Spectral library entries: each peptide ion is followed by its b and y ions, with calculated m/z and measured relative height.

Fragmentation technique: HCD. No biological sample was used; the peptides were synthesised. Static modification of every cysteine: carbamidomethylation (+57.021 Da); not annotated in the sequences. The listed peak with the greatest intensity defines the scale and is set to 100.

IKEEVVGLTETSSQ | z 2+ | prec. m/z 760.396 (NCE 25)
```text
	pico 147.076 intens. 100 <y1>
	pico 234.108 intens. 90 <y2>
	pico 242.186 intens. 12 <b2>
	pico 321.140 intens. 41 <y3>
	pico 371.229 intens. 4 <b3>
	pico 422.188 intens. 55 <y4>
	pico 500.271 intens. 16 <b4>
	pico 551.231 intens. 19 <y5>
	pico 599.340 intens. 51 <b5>
	pico 600.330 intens. 22 <b11²⁺>
	pico 652.278 intens. 74 <y6>
	pico 687.362 intens. 5 <b13²⁺>
	pico 698.408 intens. 99 <b6>
	pico 755.430 intens. 16 <b7>
	pico 765.362 intens. 7 <y7>
	pico 822.384 intens. 49 <y8>
	pico 868.514 intens. 86 <b8>
	pico 921.452 intens. 40 <y9>
	pico 969.562 intens. 22 <b9>
	pico 1020.521 intens. 6 <y10>
	pico 1098.604 intens. 24 <b10>
	pico 1199.652 intens. 24 <b11>
	pico 1278.606 intens. 4 <y12>
	pico 1286.684 intens. 23 <b12>
	pico 1373.716 intens. 22 <b13>
```

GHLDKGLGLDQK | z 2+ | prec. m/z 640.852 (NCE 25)
```text
	pico 195.088 intens. 57 <b2>
	pico 275.171 intens. 86 <y2>
	pico 308.172 intens. 29 <b3>
	pico 423.199 intens. 29 <b4>
	pico 567.799 intens. 14 <b11²⁺>
	pico 730.409 intens. 29 <y7>
	pico 858.504 intens. 29 <y8>
	pico 973.531 intens. 43 <y9>
	pico 1006.532 intens. 100 <b10>
	pico 1086.615 intens. 43 <y10>
```

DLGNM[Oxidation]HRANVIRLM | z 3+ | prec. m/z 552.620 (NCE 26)
```text
	pico 150.058 intens. 16 <y1>
	pico 229.118 intens. 19 <b2>
	pico 286.140 intens. 3 <b3>
	pico 420.693 intens. 3 <b7²⁺>
	pico 486.792 intens. 9 <y8²⁺>
	pico 532.328 intens. 3 <y4>
	pico 555.322 intens. 16 <y9²⁺>
	pico 562.767 intens. 3 <b10²⁺>
	pico 628.839 intens. 9 <y10²⁺>
	pico 685.861 intens. 9 <y11²⁺>
	pico 714.372 intens. 100 <y12²⁺>
```

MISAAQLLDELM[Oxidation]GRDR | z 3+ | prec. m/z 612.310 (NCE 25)
```text
	pico 245.132 intens. 11 <b2>
	pico 332.164 intens. 2 <b3>
	pico 560.774 intens. 1 <y9²⁺>
	pico 617.316 intens. 2 <y10²⁺>
	pico 681.346 intens. 5 <y11²⁺>
	pico 716.864 intens. 9 <y12²⁺>
	pico 752.383 intens. 7 <y13²⁺>
	pico 795.899 intens. 100 <y14²⁺>
	pico 852.441 intens. 11 <y15²⁺>
```

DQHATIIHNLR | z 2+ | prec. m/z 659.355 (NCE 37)
```text
	pico 175.119 intens. 81 <y1>
	pico 244.093 intens. 14 <b2>
	pico 288.203 intens. 12 <y2>
	pico 381.152 intens. 48 <b3>
	pico 402.246 intens. 45 <y3>
	pico 452.189 intens. 19 <b4>
	pico 537.812 intens. 17 <y9²⁺>
	pico 539.305 intens. 37 <y4>
	pico 652.389 intens. 38 <y5>
	pico 765.473 intens. 34 <y6>
	pico 866.521 intens. 100 <y7>
	pico 937.558 intens. 97 <y8>
	pico 1074.617 intens. 21 <y9>
```

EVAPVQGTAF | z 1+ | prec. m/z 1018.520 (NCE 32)
```text
	pico 166.086 intens. 3 <y1>
	pico 229.118 intens. 12 <b2>
	pico 237.123 intens. 9 <y2>
	pico 300.155 intens. 18 <b3>
	pico 338.171 intens. 3 <y3>
	pico 395.193 intens. 5 <y4>
	pico 397.208 intens. 13 <b4>
	pico 496.277 intens. 14 <b5>
	pico 523.251 intens. 48 <y5>
	pico 622.320 intens. 4 <y6>
	pico 624.335 intens. 14 <b6>
	pico 719.372 intens. 100 <y7>
	pico 782.404 intens. 9 <b8>
	pico 790.409 intens. 30 <y8>
	pico 853.441 intens. 4 <b9>
```